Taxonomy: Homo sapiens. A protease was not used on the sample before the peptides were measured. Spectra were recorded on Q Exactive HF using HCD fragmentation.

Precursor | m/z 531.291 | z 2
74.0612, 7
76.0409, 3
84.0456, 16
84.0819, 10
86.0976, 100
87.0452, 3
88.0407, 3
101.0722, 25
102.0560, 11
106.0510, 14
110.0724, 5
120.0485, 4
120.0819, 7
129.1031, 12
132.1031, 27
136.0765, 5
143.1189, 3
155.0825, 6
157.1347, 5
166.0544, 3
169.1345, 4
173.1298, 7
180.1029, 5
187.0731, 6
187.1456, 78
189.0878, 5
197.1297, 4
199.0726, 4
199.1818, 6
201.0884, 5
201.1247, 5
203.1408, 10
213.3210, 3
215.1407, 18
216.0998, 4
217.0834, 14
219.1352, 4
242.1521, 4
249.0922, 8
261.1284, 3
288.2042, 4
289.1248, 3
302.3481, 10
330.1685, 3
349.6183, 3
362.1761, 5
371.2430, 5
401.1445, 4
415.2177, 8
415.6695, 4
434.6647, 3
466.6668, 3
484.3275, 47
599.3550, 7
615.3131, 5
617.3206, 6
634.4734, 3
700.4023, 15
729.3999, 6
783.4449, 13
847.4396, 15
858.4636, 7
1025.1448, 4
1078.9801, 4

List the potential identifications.
TLM[Oxidation]TDPVRL [near certain]

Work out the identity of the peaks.
y1+ +L 132.1031; y2+ +R 288.2042; y4+ +PV 484.3275; y5+ +D 599.3550; y6+ +T 700.4023; y7+ +M[Oxidation] 847.4396; b2+ +TL 215.1407; b3+ +M[Oxidation] 362.1761; y7-CH4SO+ 783.4449; y7-H2O++ 415.2177; b2-H2O+ 197.1297; a1+ 74.0612; a2+ 187.1456; internal TD-CO 189.0878; internal TD-H2O 199.0726; internal TD 217.0834; internal M[Oxidation]T 249.0922; internal LM[Oxidation] 261.1284; imm L/I 86.0976; imm D 88.0407

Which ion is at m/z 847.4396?
m/z 847.4396 is due to y7+, that is, the last 7 residues (MTDPVRL), charge 1+.